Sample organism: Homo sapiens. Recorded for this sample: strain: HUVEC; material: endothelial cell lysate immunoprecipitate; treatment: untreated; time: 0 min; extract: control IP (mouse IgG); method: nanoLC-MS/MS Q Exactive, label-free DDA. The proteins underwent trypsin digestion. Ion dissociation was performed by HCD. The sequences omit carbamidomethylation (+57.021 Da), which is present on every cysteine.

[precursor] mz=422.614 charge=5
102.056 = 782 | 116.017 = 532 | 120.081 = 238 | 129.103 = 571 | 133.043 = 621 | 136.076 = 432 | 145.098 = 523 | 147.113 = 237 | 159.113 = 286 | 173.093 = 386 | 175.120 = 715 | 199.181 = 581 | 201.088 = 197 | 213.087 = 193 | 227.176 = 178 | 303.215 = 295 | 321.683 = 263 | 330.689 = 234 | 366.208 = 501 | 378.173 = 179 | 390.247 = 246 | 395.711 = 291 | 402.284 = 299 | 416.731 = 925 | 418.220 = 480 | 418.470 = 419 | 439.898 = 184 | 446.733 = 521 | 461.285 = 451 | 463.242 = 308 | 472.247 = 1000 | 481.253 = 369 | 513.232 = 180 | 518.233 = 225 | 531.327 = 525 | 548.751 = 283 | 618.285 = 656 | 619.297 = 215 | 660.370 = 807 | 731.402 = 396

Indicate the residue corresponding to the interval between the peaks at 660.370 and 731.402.
Peak-to-peak difference 71.032; matches alanine (A), residue mass 71.037.

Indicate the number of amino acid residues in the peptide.
18 amino acid residues.

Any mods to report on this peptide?
No.

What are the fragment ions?
102.056 imm. E
129.103 b2 2+
133.043 imm. C(cam)
145.098 internal TA-CO
173.093 internal TA
175.120 y1
201.088 internal AE
303.215 y2
321.683 y5-H2O 2+
330.689 y5 2+
366.208 y6 2+
402.284 y3
416.731 y7 2+
472.247 y8-H2O 2+
481.253 y8 2+
518.233 b9 2+
531.327 y4
618.285 y16 3+
660.370 y5
731.402 y6

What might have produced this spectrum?
KKMEDSVGCLETAEEVKR, probability 99%

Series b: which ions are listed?
b2 and b9.

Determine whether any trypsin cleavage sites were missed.
Total missed: 3 (after K1, K2 and K17).